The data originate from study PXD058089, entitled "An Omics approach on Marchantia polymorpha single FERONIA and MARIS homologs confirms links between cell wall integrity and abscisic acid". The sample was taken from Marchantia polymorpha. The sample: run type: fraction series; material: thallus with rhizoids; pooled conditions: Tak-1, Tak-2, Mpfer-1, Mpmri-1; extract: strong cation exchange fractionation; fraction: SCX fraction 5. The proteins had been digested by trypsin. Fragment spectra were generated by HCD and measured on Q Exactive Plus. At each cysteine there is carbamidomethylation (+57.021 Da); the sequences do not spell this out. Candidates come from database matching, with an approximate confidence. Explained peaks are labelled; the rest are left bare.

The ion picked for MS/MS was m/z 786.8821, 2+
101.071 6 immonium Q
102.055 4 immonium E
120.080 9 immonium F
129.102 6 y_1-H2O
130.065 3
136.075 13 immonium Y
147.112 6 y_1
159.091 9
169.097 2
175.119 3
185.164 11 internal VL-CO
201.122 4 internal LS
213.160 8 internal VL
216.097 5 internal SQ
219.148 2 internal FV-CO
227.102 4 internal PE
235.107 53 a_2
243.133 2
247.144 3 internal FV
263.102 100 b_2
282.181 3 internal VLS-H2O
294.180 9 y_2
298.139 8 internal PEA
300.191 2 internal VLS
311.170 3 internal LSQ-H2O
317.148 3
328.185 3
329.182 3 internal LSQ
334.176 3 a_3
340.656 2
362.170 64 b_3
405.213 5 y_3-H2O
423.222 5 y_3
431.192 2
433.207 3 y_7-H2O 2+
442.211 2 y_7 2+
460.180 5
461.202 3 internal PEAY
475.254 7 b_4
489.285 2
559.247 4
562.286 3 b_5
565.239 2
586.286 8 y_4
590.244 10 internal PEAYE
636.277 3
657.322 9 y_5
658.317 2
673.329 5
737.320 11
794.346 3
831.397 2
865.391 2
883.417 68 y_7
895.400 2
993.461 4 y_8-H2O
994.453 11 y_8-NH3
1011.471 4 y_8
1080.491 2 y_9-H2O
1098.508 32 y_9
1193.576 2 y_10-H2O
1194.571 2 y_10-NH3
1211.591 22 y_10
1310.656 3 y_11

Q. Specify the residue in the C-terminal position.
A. K, lysine.

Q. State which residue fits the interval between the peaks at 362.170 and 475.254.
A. The gap is 113.084, which matches leucine or isoleucine (L/I), residue mass 113.084.

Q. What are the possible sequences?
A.
1. DFVLSQPEAYEFK (99%)

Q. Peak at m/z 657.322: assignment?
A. The ion observed at m/z 657.322 is y_5. It represents the last 5 residues (AYEFK), charge 1+.

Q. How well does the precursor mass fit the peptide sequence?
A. Error -0.7 ppm vs. calculated m/z 786.8827.